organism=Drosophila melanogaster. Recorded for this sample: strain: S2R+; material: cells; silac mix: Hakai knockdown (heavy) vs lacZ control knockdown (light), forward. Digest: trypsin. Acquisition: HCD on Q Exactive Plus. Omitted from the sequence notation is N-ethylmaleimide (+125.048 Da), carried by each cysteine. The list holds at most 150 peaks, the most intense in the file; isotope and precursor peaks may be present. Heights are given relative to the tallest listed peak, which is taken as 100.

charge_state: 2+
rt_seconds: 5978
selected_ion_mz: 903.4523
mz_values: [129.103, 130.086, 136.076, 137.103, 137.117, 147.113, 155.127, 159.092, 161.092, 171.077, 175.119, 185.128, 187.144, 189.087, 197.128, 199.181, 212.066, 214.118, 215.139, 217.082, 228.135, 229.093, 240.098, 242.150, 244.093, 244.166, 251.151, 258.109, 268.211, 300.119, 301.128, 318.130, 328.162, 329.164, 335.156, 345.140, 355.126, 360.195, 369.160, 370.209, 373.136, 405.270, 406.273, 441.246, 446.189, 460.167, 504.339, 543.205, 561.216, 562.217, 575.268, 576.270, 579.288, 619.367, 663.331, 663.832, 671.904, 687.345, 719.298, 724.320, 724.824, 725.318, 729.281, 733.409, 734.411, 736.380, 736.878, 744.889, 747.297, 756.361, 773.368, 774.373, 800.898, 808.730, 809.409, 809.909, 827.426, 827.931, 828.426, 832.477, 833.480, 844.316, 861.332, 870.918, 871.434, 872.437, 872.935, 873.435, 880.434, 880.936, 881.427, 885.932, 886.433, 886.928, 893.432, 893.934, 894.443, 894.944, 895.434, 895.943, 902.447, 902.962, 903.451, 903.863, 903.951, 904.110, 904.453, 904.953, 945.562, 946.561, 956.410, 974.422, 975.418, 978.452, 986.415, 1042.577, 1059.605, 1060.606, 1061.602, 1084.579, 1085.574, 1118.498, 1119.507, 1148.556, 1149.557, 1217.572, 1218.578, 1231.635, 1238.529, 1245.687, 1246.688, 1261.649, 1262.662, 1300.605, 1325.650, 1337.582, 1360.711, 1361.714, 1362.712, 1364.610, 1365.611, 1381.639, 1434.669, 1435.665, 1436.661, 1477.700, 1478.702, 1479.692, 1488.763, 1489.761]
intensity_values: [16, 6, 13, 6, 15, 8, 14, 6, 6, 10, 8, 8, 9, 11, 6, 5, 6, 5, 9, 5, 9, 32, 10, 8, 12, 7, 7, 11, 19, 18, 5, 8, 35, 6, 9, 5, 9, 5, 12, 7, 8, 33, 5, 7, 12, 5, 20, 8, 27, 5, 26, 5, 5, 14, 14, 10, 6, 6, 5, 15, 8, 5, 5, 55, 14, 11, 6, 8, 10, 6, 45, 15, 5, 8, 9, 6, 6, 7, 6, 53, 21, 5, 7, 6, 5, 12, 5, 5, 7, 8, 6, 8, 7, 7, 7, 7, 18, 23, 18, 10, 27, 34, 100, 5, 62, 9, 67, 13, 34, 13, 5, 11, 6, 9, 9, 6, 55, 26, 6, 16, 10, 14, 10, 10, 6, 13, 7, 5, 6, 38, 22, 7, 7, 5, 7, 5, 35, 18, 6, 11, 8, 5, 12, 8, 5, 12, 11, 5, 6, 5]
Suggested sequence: TSEQDWNLVNDVHLK(+8), probability 99%
PTMs: a heavy SILAC label on K15; Calculated mass: 1804.8835 Da; Neutral mass: 1804.890 Da
Peaks accounted for: y1+ 155.127; y2+ 268.211; y3+ 405.270; y4+ 504.339; y5+ 619.367; y6+ 733.409; y7+ 832.477; y8+ 945.562; y9+ 1059.605; y10+ 1245.687; y11+ 1360.711; y12+ 1488.763; y12++ 744.889; y13++ 809.409; b2+ 189.087; b3+ 318.130; b4+ 446.189; b5+ 561.216; b6+ 747.297; b7+ 861.332; b8+ 974.422; y1-H2O+ 137.117; y9-NH3+ 1042.577; y12-NH3++ 736.380; y13-NH3++ 800.898; b2-H2O+ 171.077; b3-H2O+ 300.119; b5-H2O+ 543.205; b6-H2O+ 729.281; b7-NH3+ 844.316; b8-H2O+ 956.410; a2+ 161.092; a6+ 719.298; p-H2O++ 894.443; p-NH3++ 894.944; p++ 903.451; int VN 214.118; int SE 217.082; int NL 228.135; int EQ-H2O 240.098; int QD 244.093; int HL 251.151; int EQ 258.109; int WN 301.128; int SEQ 345.140; int EQD-H2O 355.126; int EQD 373.136; int NLVN 441.246; int SEQD 460.167; imm(W) 159.092; y3+ isotope 406.273; b5+ isotope 562.217; y6+ isotope 734.411; y12-NH3++ isotope 736.878; y13++ isotope 809.909; y7+ isotope 833.480; p++ isotope 903.951; p++ 2nd isotope 904.453; p++ 3rd isotope 904.953; y8+ isotope 946.561; b8+ isotope 975.418; y9+ isotope 1060.606; y9+ 2nd isotope 1061.602; y10+ isotope 1246.688; y11+ isotope 1361.714; y11+ 2nd isotope 1362.712; y12+ isotope 1489.761